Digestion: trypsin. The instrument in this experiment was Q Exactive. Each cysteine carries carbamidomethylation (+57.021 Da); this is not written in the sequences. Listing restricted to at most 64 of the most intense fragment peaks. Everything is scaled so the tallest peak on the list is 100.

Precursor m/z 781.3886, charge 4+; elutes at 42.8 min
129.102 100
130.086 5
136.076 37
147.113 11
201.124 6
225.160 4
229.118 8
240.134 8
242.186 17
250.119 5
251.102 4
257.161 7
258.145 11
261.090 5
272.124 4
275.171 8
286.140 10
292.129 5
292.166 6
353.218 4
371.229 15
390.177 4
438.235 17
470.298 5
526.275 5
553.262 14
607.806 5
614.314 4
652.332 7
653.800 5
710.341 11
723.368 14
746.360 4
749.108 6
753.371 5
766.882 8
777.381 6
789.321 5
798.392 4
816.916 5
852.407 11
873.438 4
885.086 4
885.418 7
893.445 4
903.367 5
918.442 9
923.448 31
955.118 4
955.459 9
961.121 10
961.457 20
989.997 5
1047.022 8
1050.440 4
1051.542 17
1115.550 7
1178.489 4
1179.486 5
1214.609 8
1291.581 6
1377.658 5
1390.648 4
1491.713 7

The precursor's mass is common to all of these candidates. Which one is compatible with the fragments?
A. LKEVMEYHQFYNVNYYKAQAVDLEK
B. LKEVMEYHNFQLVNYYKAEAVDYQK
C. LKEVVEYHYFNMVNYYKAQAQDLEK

B, peptide LKEVMEYHNFQLVNYYKAEAVDYQK.

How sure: 0.99
Fragment ions:
129.102 y1-H2O
130.086 y1-NH3
136.076 Y immonium
147.113 y1
201.124 internal EV-CO
225.160 b2-NH3
229.118 internal EV
242.186 b2
257.161 y2-H2O
258.145 y2-NH3
261.090 internal ME
272.124 internal AEA
275.171 y2
286.140 internal AVD
292.129 internal YQ
292.166 b5-H2O^2
353.218 b3-H2O
371.229 b3
390.177 internal NFQ
438.235 y3
470.298 b4
526.275 y9^2
553.262 y4
607.806 y10^2
652.332 y5
710.341 b11^2
723.368 y6
746.360 y12^2
766.882 b12^2
798.392 y19^3
852.407 y7
873.438 b14^2
885.086 y21^3
885.418 y21^3 isotope
893.445 b7
923.448 y8
961.121 y23^3
961.457 y23^3 isotope
989.997 y16^2
1047.022 y17^2
1051.542 y9
1115.550 y18^2
1214.609 y10
1377.658 y11
1491.713 y12